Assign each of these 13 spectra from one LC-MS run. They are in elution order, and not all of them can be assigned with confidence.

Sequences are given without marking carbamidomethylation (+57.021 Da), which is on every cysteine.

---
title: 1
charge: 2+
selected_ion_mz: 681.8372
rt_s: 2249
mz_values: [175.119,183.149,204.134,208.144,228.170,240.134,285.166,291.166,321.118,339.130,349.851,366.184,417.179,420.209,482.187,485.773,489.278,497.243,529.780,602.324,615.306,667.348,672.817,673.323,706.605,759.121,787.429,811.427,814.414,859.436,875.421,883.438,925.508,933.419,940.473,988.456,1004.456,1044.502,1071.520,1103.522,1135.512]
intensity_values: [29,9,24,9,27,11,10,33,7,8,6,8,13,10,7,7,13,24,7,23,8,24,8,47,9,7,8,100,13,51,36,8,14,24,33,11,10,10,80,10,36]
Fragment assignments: y2 +GK at 204.134, y3 +S at 291.166, y4 +E at 420.209, b2 +QR at 285.166, b4 +PN[Deamidated] at 497.243, b6 +GI at 667.348, b7 +F at 814.414, precursor-H2O++ at 672.817, precursor-NH3++ at 673.323
Potential peptides:
1. QRPN[Deamidated]GIFEESGK 95%
Calculated monoisotopic mass: 1361.6575 Da; Explained intensity: 23%; Cleavages seen: 7 of 11

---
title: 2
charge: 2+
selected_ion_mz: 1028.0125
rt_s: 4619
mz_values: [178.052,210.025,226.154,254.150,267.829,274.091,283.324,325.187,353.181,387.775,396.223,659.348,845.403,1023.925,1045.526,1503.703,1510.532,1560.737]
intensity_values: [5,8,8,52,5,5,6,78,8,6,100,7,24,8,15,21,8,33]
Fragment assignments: y7 at 659.348, y9 +GE at 845.403, y11 +SL at 1045.526, y15 at 1503.703, y16 +G at 1560.737, b2 +[Delta:H(2)C(2)]-VQ at 254.150, b3 +A at 325.187, b4 +A at 396.223, a2 at 226.154
Potential peptides:
1. [Delta:H(2)C(2)]-VQAAVGPMTESLGEGQGQAAK 40%

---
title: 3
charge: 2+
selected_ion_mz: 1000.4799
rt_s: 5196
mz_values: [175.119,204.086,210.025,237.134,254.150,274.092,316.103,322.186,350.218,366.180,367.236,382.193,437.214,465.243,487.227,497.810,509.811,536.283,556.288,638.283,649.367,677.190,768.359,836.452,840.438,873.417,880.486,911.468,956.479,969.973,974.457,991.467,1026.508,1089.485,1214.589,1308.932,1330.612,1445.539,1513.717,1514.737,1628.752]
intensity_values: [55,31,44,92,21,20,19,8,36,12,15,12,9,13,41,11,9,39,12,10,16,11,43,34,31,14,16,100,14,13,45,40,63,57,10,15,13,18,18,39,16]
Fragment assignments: y1 +R at 175.119, y2 +F at 322.186, y4 +YA at 556.288, y7 +GNI at 840.438, y8 +A at 911.468, y9 +D at 1026.508, y14++ at 768.359, b2 +VH at 237.134, b3 +L at 350.218, b4 +D at 465.243, b5 +A at 536.283, b6 +I at 649.367, b9 +TSD[Cation:Na] at 974.457, b10 +D at 1089.485, y16-H2O++ at 873.417, precursor-H2O++ at 991.467, HLD internal at 366.180, HLDA internal at 437.214
Potential peptides:
1. VHLDAITSDDAGNIYAFR plus a sodium ion in place of a proton (+21.982 Da), site not determined 90%

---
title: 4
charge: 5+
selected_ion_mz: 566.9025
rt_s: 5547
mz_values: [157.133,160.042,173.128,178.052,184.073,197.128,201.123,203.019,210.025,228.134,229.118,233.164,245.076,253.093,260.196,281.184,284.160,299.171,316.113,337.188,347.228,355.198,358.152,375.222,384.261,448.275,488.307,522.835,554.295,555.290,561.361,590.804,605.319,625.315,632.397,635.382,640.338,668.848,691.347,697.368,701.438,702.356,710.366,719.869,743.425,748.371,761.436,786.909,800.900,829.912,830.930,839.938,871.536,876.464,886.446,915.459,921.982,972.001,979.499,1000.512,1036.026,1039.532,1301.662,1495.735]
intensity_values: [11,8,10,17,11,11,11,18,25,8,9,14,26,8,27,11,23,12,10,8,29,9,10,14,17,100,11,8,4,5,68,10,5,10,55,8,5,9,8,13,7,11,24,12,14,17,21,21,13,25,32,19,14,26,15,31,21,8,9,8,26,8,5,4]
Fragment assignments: y2 +IK at 260.196, y3 +S at 347.228, y4 +T at 448.275, y5 +I at 561.361, y5++ at 281.184, y6 +A at 632.397, y7 +E at 761.436, y8 +D at 876.464, b4 at 299.171, b16++ at 839.938, y7-H2O at 743.425, b16-H2O++ at 830.930, GLG internal at 228.134, DEA internal at 316.113, YGH internal at 358.152
Potential peptides:
1. AGLGLYGHYVRPHVGTYLDEAITSIK 90%
Calculated monoisotopic mass: 2829.4814 Da; Explained intensity: 41%; Cleavages seen: 9 of 25; Termini: one end was not made by the enzyme

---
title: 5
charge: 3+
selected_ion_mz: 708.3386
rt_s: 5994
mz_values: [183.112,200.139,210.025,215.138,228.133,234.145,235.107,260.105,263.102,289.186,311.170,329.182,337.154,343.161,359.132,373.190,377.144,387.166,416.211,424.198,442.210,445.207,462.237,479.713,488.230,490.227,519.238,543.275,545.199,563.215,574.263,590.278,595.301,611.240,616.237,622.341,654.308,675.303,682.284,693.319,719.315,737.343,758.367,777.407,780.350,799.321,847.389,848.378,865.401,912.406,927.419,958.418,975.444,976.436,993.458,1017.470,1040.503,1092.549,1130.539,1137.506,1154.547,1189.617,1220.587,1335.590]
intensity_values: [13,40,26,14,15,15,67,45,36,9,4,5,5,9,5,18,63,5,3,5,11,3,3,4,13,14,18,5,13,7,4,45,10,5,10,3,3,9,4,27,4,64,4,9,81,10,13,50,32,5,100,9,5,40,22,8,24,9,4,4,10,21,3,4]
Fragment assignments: y2 +SK at 234.145, y5 +D[Dehydrated]ST at 519.238, y6 +A at 590.278, y7 +F at 737.343, y8 +Q at 865.401, y9 +Q at 993.458, y11 +NL at 1220.587, b2 +MQ at 260.105, b3 +L at 373.190, b6 +SQS at 675.303, b9 +LDN at 1017.470, b10 +L at 1130.539, y8-H2O at 847.389, y8-NH3 at 848.378, y8-H2O++ at 424.198, y9-H2O at 975.444, y9-NH3 at 976.436, y9-H2O++ at 488.230, b4-H2O at 442.210, QLS-H2O internal at 311.170, QLS internal at 329.182, LDN internal at 343.161, LSQS internal at 416.211
Potential peptides:
1. MQLSQSLDNLQQFAD[Dehydrated]STSK 60%
2. MQLSQSLDNLQQFADST[Dehydrated]SK 15%
3. MQLSQSLDNLQQFADS[Dehydrated]TSK 10%

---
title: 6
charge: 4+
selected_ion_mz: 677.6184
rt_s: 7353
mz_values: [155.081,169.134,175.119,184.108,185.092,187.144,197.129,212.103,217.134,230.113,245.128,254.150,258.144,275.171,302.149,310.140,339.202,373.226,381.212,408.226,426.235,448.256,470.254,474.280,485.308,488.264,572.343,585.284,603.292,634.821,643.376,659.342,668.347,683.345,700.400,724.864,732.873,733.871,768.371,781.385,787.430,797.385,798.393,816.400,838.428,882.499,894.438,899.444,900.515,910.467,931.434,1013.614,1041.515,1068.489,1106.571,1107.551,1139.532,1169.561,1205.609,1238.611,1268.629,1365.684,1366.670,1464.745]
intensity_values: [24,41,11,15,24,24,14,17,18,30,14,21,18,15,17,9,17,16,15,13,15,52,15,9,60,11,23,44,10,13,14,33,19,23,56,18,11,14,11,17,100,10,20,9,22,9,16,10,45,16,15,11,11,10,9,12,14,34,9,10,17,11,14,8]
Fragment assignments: y2 +QK at 275.171, y4 +PL at 485.308, y5 +S at 572.343, y6 +A at 643.376, y7 +G at 700.400, y8 +S at 787.430, y9 +L at 900.515, b2 +QT at 230.113, b4 +PV at 426.235, b12++ at 668.347, b13++ +M at 733.871, y2-NH3 at 258.144, y9-H2O at 882.499, b2-H2O at 212.103, b3-NH3 at 310.140, b4-H2O at 408.226, b11-NH3++ at 603.292, b12-H2O++ at 659.342, b13-H2O++ at 724.864, b15-H2O++ at 838.428, PV-CO internal at 169.134, SP internal at 185.092, PV internal at 197.129, PLQ internal at 339.202
Potential peptides:
1. QTPVPEEGREVLMQVILSGASPLQK as its M+1 isotope 50%
2. QTPVPEEGREVLMQVLLSGASPLQK as its M+1 isotope 50%

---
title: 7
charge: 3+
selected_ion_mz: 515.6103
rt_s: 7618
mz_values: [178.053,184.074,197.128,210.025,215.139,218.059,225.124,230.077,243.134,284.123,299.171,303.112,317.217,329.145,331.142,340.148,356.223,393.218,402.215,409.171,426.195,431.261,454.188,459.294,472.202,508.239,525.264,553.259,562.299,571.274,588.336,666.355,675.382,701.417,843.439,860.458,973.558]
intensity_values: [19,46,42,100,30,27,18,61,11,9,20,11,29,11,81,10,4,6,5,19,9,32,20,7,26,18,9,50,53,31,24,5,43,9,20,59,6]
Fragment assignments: y3 +GLK at 317.217, y4 +N at 431.261, y5 +M at 562.299, y6 +L at 675.382, y8 +GQ at 860.458, y9 +I at 973.558, b2 +EI at 243.134, b4 +DN at 472.202, b5 +V at 571.274, y8-NH3 at 843.439, b2-H2O at 225.124, b3-H2O at 340.148, b4-H2O at 454.188, b5-H2O at 553.259, a2 at 215.139, DN internal at 230.077, IGQ internal at 299.171, MNG internal at 303.112, DNV internal at 329.145
Potential peptides:
1. EIDNVIGQLMNGLK as its M+1 isotope 99%
Calculated monoisotopic mass: 1542.8076 Da; Explained intensity: 55%; Cleavages seen: 8 of 13

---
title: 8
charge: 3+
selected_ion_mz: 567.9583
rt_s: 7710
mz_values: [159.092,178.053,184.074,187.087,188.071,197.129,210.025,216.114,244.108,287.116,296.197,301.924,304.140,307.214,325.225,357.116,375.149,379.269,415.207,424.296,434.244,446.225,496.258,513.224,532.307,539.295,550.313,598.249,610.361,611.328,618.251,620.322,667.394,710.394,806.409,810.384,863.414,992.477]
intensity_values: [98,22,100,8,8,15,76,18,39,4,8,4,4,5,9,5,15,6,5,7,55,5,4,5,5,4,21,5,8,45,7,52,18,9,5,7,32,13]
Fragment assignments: y4 at 434.244, y5 +W at 620.322, y6 +W at 806.409, y7 +G at 863.414, y8 +E at 992.477, b2 +[Carbamyl]-GW at 287.116, b3 +K at 415.207, b5 +PV at 611.328, b6 +V at 710.394, PV internal at 197.129, GW-CO internal at 216.114, GW internal at 244.108, PVV internal at 296.197, KPV internal at 325.225, WGM internal at 375.149, imm W at 159.092
Potential peptides:
1. [Carbamyl]-GWKPVVEGWWGMVK 80%
2. GWK[Carbamyl]PVVEGWWGMVK 10%

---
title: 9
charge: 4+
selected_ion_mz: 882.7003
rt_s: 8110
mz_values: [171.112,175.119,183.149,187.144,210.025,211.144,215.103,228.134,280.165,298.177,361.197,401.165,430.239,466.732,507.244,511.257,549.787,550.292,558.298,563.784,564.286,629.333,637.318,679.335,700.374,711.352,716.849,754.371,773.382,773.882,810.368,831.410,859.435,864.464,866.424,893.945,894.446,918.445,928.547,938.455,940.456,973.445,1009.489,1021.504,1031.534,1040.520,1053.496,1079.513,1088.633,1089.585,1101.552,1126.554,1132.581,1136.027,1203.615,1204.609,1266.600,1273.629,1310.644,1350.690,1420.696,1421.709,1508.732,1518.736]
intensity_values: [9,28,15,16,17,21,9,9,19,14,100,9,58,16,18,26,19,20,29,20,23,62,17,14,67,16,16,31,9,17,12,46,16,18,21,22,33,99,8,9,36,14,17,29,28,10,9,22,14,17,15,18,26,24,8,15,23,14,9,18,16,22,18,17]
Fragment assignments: y1 +R at 175.119, y4 +GPT at 430.239, y5 +Q at 558.298, y6 +A at 629.333, y7 +A at 700.374, y8 +M at 831.410, y9 +S at 918.445, y10 +L at 1031.534, y11 +T at 1132.581, y12 +A at 1203.615, y13 +F at 1350.690, y14 +A at 1421.709, y14++ at 711.352, b9++ at 507.244, b10 +I at 1126.554, b10++ at 563.784, b11 +F at 1273.629, b11++ at 637.318, b12 +F at 1420.696, b13++ +S at 754.371, b15++ +PL at 859.435, b16-H2O++ at 893.945, b16-NH3++ at 894.446, PL-CO internal at 183.149, PL internal at 211.144, NI internal at 228.134, SPL-H2O internal at 280.165, SPL internal at 298.177, b10++ iso1 at 564.286, y12 iso1 at 1204.609
Potential peptides:
1. KIAGYHDNNIFFSPLSISTAFATLSMAAQGPTR as its M+1 isotope 99%
Calculated monoisotopic mass: 3525.7715 Da; Explained intensity: 57%; Cleavages seen: 18 of 32

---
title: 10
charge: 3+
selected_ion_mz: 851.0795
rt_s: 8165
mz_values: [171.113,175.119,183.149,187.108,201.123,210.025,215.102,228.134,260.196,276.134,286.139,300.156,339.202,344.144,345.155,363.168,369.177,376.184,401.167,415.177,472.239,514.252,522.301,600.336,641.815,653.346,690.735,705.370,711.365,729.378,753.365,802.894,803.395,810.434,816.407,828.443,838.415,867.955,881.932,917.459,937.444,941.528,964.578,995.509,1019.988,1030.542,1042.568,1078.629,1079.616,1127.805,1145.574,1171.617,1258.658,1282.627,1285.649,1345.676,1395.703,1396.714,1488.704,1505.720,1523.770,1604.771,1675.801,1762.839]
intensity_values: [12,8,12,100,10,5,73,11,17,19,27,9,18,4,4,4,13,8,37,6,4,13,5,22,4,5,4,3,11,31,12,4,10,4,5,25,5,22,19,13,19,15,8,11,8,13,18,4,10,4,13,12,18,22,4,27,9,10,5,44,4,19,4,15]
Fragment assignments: y2 +LK at 260.196, y4 +N[Ammonia-loss]D at 472.239, y5 +K at 600.336, y6 +E at 729.378, y7 +V at 828.443, y8 +L at 941.528, y9 +T at 1042.568, y10 +E at 1171.617, y11 +S at 1258.658, y12 +S at 1345.676, y13 +C at 1505.720, y13++ at 753.365, y14 +V at 1604.771, y14++ at 802.894, y15 +A at 1675.801, y15++ at 838.415, y16 +S at 1762.839, y16++ at 881.932, b2 +DV at 215.102, b3 +A at 286.139, b4 +D at 401.167, b5 +L at 514.252, y6-H2O at 711.365, y7-H2O at 810.434, y13-NH3 at 1488.704, y17-NH3++ at 937.444, a2 at 187.108, VA internal at 171.113, FQ internal at 276.134, ADL internal at 300.156, FQS-H2O internal at 345.155, FQS internal at 363.168, DLF internal at 376.184
Potential peptides:
1. DVADLFQSAVCSSETLVEKN[Ammonia-loss]DLK 75%

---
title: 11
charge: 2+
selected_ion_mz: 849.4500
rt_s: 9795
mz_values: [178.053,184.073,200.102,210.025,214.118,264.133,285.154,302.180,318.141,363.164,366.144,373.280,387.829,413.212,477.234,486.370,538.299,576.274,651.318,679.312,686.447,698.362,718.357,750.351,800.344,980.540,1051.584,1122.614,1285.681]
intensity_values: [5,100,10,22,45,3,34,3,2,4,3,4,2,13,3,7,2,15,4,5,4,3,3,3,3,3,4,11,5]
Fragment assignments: y3 +LLK at 373.280, y4 +I at 486.370, y6 +AE at 686.447, y8 +MY at 980.540, y9 +A at 1051.584, y10 +A at 1122.614, y11 +Y at 1285.681, b2 +[Carbamyl]-GI at 214.118, b3 +A at 285.154, b4 +Q at 413.212, b5 +Y at 576.274, b7 +AA at 718.357, y12-H2O++ at 698.362, AQ internal at 200.102, AQY internal at 363.164, YAEI internal at 477.234
Potential peptides:
1. [Carbamyl]-GIAQYAAMYAEILLK 90%
Calculated monoisotopic mass: 1696.8858 Da; Explained intensity: 51%; Cleavages seen: 9 of 14

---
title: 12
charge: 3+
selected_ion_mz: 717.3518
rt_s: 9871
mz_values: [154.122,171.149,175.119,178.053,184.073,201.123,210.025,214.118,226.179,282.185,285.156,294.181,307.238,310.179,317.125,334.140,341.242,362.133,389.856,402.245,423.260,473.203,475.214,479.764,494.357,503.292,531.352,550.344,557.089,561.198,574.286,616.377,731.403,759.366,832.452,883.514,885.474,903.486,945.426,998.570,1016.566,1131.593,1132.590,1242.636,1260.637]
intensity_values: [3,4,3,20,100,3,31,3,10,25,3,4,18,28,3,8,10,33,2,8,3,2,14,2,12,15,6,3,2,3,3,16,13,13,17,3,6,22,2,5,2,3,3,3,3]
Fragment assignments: y1 +R at 175.119, y3 +LN at 402.245, y4 +T at 503.292, y5 +I at 616.377, y6 +D at 731.403, y7 +T at 832.452, y8 +A at 903.486, y9 +I at 1016.566, y10 +D at 1131.593, y11 +E at 1260.637, b3 +TN[Ammonia-loss]Y at 362.133, b4 +I at 475.214, b5 +V at 574.286, b7 +NA at 759.366, y8-H2O at 885.474, y9-H2O at 998.570, y11-H2O at 1242.636, a3 at 334.140, VNA internal at 285.156, NAM internal at 317.125, y10 iso1 at 1132.590
Potential peptides:
1. TN[Ammonia-loss]YIVNAMEDIATDITLNR 70%

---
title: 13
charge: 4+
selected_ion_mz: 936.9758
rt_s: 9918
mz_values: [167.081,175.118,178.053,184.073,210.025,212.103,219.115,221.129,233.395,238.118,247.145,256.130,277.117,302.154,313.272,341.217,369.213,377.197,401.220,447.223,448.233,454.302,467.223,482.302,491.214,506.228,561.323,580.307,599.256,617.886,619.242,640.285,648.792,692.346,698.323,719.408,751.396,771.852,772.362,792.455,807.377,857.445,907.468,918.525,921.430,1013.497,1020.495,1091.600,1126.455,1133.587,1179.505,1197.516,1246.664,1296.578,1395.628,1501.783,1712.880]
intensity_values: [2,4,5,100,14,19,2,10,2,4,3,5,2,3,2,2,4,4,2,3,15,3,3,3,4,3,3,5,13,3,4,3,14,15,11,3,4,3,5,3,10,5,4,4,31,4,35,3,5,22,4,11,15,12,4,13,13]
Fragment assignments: y1 +R at 175.118, y3 +MA at 377.197, y4 +A at 448.233, y5 +L at 561.323, y6 +M at 692.346, y7 +D at 807.377, y8 +N at 921.430, y9 +V at 1020.495, y10 +L at 1133.587, y11 +L at 1246.664, y14 +PSA at 1501.783, y14++ at 751.396, y16 +PN at 1712.880, b10 at 1126.455, b11 +A at 1197.516, b12 +V at 1296.578, b13 +V at 1395.628, b6-NH3 at 619.242, b11-H2O at 1179.505, a2 at 221.129, PN internal at 212.103, AF internal at 219.115, PSA-H2O internal at 238.118, VF internal at 247.145, PSA internal at 256.130, FE internal at 277.117, PSAL internal at 369.213, AFEV internal at 447.223, PNPSA internal at 467.223, FEVD internal at 491.214, PNPSAL internal at 580.307
Potential peptides:
1. TFDNSAFEVDAVVFAM[Oxidation]GLVPNPSALLVNDMLAMAR as its M+3 isotope 85%
Calculated monoisotopic mass: 3740.8252 Da; Explained intensity: 57%; Cleavages seen: 16 of 34

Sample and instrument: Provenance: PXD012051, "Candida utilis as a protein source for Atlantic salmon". The analysed material came from Salmo salar. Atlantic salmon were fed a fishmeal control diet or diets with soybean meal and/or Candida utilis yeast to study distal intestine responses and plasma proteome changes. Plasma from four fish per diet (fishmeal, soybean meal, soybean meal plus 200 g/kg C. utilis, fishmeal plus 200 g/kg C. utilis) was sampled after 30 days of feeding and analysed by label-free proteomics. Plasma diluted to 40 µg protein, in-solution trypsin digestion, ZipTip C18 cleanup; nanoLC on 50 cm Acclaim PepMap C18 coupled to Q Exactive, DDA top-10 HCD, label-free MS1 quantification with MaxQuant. Conditions of this sample: material: blood plasma. Cleaved with trypsin. The instrument in this experiment was Q Exactive.